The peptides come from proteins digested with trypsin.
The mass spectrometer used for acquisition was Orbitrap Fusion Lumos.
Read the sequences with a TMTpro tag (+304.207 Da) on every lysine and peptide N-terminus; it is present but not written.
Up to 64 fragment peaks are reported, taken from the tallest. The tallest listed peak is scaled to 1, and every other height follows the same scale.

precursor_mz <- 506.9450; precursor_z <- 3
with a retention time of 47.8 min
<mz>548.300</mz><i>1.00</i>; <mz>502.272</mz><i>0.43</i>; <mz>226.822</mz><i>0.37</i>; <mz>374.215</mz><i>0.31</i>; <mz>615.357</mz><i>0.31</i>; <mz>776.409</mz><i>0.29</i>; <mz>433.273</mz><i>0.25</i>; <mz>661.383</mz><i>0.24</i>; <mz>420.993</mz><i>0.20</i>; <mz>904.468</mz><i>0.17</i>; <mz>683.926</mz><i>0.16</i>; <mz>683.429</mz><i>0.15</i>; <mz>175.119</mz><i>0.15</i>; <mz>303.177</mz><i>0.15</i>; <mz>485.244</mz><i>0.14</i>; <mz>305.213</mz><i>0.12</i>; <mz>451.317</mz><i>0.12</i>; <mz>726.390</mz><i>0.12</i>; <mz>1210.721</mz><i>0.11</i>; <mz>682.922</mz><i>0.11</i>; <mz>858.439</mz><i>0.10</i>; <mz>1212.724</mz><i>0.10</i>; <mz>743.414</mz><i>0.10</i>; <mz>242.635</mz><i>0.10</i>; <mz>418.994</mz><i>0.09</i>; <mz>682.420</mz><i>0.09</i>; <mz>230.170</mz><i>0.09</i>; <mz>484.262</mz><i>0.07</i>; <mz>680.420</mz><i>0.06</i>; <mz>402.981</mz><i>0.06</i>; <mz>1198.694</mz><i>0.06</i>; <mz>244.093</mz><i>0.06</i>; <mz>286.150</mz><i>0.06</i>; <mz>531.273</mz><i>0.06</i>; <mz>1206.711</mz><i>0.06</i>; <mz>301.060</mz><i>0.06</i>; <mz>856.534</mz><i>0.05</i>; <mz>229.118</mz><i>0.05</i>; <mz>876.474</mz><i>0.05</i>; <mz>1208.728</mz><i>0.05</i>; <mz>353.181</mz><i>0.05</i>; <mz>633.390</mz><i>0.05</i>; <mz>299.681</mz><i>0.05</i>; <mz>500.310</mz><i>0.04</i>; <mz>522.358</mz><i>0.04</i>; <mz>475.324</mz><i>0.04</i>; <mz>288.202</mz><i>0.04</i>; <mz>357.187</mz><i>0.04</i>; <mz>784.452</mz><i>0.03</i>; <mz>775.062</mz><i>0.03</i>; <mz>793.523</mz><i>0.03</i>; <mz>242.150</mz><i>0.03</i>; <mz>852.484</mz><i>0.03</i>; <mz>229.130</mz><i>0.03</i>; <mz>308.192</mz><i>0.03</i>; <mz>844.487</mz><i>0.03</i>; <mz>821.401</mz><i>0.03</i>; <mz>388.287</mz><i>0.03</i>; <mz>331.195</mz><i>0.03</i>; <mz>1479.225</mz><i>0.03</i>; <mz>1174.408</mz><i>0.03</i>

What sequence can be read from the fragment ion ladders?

Precursor: m/z 506.9450; charge: 3+; neutral mass: 1517.813 Da.

Beginning at water plus a proton (19.018), read the y ions from the C-terminus:
y1 175.119: +156.101 = R
y ion 303.177: +128.058 = a gap (could be Q, or A + G, in either order)
y ion 374.215: +71.038 = A
y ion 502.272: +128.057 = Q
y ion 615.357: +113.085 = L/I
y ion 743.414: +128.057 = Q
y ion 858.439: +115.025 = D
Spacing between the final y ion and MH+: 660.38 = unidentified residues

From the N-terminus, the b series, with one proton (1.007) as its origin:
b1 433.273: +432.266 = Q with the terminal +304.21
b2 548.300: +115.027 = D
b3 661.383: +113.083 = L/I
b4 776.409: +115.026 = D
b5 904.468: +128.059 = Q

What the steps support is QDLDQLQA[128.058 Da]R; they leave the rest open. Any L could be I.

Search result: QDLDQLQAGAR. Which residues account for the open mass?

GA weighs 128.059, for the gap of 128.058.
The peptide's calculated mass is 1517.812 Da.

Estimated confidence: almost certain
Labelled peaks: 175.12 -> y1, 229.12 -> DL internal, 229.13 -> y2-NH3, 242.15 -> QL internal, 244.09 -> DQ internal, 286.15 -> y3-NH3, 303.18 -> y3, 305.21 -> tag ion, 357.19 -> y4-NH3, 374.22 -> y4, 433.27 -> b1, 485.24 -> y5-NH3, 502.27 -> y5, 531.27 -> b2-NH3, 548.30 -> b2, 615.36 -> y6, 633.39 -> a3, 661.38 -> b3, 726.39 -> y7-NH3, 743.41 -> y7, 776.41 -> b4, 858.44 -> y8, 876.47 -> a5, 904.47 -> b5